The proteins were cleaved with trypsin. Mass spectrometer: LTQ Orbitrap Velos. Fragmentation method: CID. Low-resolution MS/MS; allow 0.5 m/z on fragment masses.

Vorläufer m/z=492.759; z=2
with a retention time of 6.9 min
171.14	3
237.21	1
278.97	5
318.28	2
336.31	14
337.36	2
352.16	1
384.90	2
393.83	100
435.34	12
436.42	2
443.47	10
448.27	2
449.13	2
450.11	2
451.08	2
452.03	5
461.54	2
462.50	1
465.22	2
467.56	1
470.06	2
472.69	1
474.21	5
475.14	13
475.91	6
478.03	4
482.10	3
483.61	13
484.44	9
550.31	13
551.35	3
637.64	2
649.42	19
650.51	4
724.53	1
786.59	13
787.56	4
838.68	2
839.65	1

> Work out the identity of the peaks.
y5+ 550.31
y6+ 649.42
y7+ 786.59
y7++ 393.83
y8++ 443.47
b3+ 336.31
b8+ 838.68
a2+ 171.14
y4+ or b4+ 435.34
precursor-H2O++ 483.61
y5+ 13C 551.35
y6+ 13C 650.51
y7+ 13C 787.56
b8+ 13C 839.65

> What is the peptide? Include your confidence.
VVHVDSSNK, secure

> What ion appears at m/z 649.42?
m/z 649.42 is identified as y6+, representing the last 6 residues (VDSSNK), charge 1+.